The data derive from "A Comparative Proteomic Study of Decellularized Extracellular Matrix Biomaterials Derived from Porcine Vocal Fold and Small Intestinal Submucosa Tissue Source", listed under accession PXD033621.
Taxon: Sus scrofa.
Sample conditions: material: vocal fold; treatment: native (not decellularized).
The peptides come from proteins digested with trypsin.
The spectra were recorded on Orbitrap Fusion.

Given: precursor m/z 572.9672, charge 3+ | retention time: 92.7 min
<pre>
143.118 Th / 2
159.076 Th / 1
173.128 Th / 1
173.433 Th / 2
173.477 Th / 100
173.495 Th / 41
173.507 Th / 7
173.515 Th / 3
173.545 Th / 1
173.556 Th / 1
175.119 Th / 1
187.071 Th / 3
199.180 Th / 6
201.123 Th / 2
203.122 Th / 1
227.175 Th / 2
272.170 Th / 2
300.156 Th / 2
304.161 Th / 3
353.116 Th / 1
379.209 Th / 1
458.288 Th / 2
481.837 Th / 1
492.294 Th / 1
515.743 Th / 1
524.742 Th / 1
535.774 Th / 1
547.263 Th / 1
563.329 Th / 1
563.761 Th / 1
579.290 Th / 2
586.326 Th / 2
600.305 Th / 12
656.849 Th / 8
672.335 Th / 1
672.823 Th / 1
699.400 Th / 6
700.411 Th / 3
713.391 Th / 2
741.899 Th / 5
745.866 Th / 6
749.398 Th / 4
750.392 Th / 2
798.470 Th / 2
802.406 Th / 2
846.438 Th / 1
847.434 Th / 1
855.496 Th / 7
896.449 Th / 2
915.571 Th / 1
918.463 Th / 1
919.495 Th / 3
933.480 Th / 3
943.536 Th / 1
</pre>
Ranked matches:
- LLFWSHSFGGAIEPR, probability 0.90
Backbone bonds with an ion: 9 of 14
Precursor neutral mass: 1715.880 Da
Stretches of unproven order: F8-E13
Peak identities:
<pre>
143.118 Th / 2 <none>
159.076 Th / 1 <none>
173.128 Th / 1 <none>
173.433 Th / 2 <none>
173.477 Th / 100 <none>
173.495 Th / 41 <none>
173.507 Th / 7 <none>
173.515 Th / 3 <none>
173.545 Th / 1 <none>
173.556 Th / 1 <none>
175.119 Th / 1 <y1>
187.071 Th / 3 <none>
199.180 Th / 6 <a2>
201.123 Th / 2 <none>
203.122 Th / 1 <none>
227.175 Th / 2 <b2>
272.170 Th / 2 <y2>
300.156 Th / 2 <none>
304.161 Th / 3 <none>
353.116 Th / 1 <none>
379.209 Th / 1 <none>
458.288 Th / 2 <none>
481.837 Th / 1 <none>
492.294 Th / 1 <none>
515.743 Th / 1 <none>
524.742 Th / 1 <none>
535.774 Th / 1 <y10++>
547.263 Th / 1 <none>
563.329 Th / 1 <none>
563.761 Th / 1 <none>
579.290 Th / 2 <y11++>
586.326 Th / 2 <none>
600.305 Th / 12 <none>
656.849 Th / 8 <none>
672.335 Th / 1 <y12++>
672.823 Th / 1 <none>
699.400 Th / 6 <none>
700.411 Th / 3 <none>
713.391 Th / 2 <none>
741.899 Th / 5 <none>
745.866 Th / 6 <y13++>
749.398 Th / 4 <none>
750.392 Th / 2 <none>
798.470 Th / 2 <none>
802.406 Th / 2 <y14++>
846.438 Th / 1 <y8>
847.434 Th / 1 <y8 iso1>
855.496 Th / 7 <none>
896.449 Th / 2 <none>
915.571 Th / 1 <none>
918.463 Th / 1 <none>
919.495 Th / 3 <none>
933.480 Th / 3 <y9>
943.536 Th / 1 <none>
</pre>